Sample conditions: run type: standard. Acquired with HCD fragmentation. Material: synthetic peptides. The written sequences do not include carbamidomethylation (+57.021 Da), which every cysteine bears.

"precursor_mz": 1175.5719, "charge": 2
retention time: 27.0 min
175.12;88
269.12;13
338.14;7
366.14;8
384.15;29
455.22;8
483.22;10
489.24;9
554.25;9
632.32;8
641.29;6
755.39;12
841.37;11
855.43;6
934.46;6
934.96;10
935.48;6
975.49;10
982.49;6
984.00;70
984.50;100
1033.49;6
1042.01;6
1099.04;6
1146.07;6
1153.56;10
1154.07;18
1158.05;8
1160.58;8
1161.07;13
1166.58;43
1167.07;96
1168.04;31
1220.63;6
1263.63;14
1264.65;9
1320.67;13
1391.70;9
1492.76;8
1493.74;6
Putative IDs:
* PGNDVASAETAGPPSPSGIRAQDR (fairly confident, 90%)
Modified residues: none; Theoretical neutral mass: 2349.1309 Da; Precursor mass error: -0.7 ppm; Neutral mass: 2349.129 Da; Residues whose order the peaks leave open: P1-N3, A8-E9, T10-R20, A21-D23
Peaks accounted for: y1 = 175.12, y4 = 489.24, y15 2+ = 755.39, y17 2+ = 855.43, y19 2+ = 934.46, y20 2+ = 984.00, b3 = 269.12, b4 = 384.15, b5 = 483.22, b6 = 554.25, b7 = 641.29, b9 = 841.37, y9-NH3 = 982.49, y12-NH3 = 1263.63, y12-NH3 2+ = 632.32, y13-NH3 = 1320.67, y14-NH3 = 1391.70, y15-NH3 = 1492.76, y20-NH3 2+ = 975.49, b4-H2O = 366.14, prec-H2O 2+ = 1166.58, prec-NH3 2+ = 1167.07, y19 2+ isotope = 934.96, y20 2+ isotope = 984.50